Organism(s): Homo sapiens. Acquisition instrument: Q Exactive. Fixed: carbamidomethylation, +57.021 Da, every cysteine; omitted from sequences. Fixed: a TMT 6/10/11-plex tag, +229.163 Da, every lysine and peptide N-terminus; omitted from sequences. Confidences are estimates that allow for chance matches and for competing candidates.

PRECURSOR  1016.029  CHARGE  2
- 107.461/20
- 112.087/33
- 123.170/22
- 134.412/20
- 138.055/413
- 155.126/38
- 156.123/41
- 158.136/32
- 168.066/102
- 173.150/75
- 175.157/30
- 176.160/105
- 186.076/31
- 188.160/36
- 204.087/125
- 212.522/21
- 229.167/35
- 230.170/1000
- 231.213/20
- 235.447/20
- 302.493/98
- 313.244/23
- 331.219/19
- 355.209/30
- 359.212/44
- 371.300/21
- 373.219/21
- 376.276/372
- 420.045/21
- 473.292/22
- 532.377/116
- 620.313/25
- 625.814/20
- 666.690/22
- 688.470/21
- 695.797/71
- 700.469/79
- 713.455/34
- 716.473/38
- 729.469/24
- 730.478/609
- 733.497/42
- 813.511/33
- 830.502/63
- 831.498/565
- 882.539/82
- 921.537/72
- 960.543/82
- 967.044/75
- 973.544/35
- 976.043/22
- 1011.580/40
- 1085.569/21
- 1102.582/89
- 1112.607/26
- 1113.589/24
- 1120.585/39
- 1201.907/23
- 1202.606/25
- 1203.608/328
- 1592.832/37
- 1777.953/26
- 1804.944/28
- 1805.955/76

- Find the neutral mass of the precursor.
  Multiplying (m/z − 1.00728) by 2 gives a neutral mass of 2030.043 Da.

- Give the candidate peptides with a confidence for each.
  EKDECT(+79.97)PTRK [0.99]

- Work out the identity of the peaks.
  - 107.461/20 [none]
- 112.087/33 [imm. R-NH3]
- 123.170/22 [none]
- 134.412/20 [none]
- 138.055/413 [none]
- 155.126/38 [none]
- 156.123/41 [none]
- 158.136/32 [none]
- 168.066/102 [none]
- 173.150/75 [none]
- 175.157/30 [none]
- 176.160/105 [none]
- 186.076/31 [none]
- 188.160/36 [none]
- 204.087/125 [none]
- 212.522/21 [none]
- 229.167/35 [none]
- 230.170/1000 [intact tag]
- 231.213/20 [none]
- 235.447/20 [none]
- 302.493/98 [none]
- 313.244/23 [none]
- 331.219/19 [a1]
- 355.209/30 [int. PTR]
- 359.212/44 [b1]
- 371.300/21 [none]
- 373.219/21 [none]
- 376.276/372 [y1]
- 420.045/21 [none]
- 473.292/22 [int. KD]
- 532.377/116 [y2]
- 620.313/25 [none]
- 625.814/20 [none]
- 666.690/22 [none]
- 688.470/21 [a2]
- 695.797/71 [none]
- 700.469/79 [none]
- 713.455/34 [y4-NH3]
- 716.473/38 [b2]
- 729.469/24 [none]
- 730.478/609 [y4]
- 733.497/42 [none]
- 813.511/33 [none]
- 830.502/63 [none]
- 831.498/565 [b3]
- 882.539/82 [none]
- 921.537/72 [none]
- 960.543/82 [b4]
- 967.044/75 [p-H3PO4++]
- 973.544/35 [y6-H3PO4]
- 976.043/22 [none]
- 1011.580/40 [none]
- 1085.569/21 [none]
- 1102.582/89 [none]
- 1112.607/26 [none]
- 1113.589/24 [none]
- 1120.585/39 [none]
- 1201.907/23 [none]
- 1202.606/25 [none]
- 1203.608/328 [b6-H3PO4]
- 1592.832/37 [none]
- 1777.953/26 [none]
- 1804.944/28 [none]
- 1805.955/76 [none]